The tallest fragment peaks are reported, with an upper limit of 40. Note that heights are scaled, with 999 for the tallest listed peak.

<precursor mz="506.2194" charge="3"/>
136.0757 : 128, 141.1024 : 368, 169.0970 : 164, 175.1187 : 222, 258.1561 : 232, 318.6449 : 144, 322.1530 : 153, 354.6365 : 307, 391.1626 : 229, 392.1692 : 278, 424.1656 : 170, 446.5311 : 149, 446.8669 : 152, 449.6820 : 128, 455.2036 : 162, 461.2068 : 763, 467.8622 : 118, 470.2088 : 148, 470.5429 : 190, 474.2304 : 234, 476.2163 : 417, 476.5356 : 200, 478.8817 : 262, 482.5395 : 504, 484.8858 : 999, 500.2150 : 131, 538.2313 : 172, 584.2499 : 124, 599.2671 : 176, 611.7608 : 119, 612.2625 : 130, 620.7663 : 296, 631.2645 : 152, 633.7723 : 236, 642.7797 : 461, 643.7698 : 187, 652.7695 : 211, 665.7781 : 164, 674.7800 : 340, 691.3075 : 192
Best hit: APSWIDTGLSEM[+15.9949]R with a calcium ion in place of two protons (+37.947 Da); the site is not settled [40%]
Labelled peaks: [(175.12, "y1 +R"), (322.15, "y2 +M[+15.9949]"), (538.23, "y4 +SE"), (631.26, "y10++"), (674.78, "y11++ +S"), (482.54, "y12+++ +P"), (169.10, "b2 +AP"), (258.16, "y2-CH4SO"), (474.23, "y4-CH4SO"), (691.31, "y6-NH3"), (599.27, "y10-CH4SO++"), (642.78, "y11-CH4SO++"), (665.78, "y11-H2O++"), (141.10, "a2"), (484.89, "prec-CH4SO+++"), (500.22, "prec-H2O+++")]

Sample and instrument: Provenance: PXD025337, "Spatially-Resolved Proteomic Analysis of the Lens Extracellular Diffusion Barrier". This one is from Bos taurus. Experimental condition: material: lens cortex (laser capture microdissected). Protein digestion was performed with trypsin. MS2 spectra: HCD, acquired on Q Exactive Plus.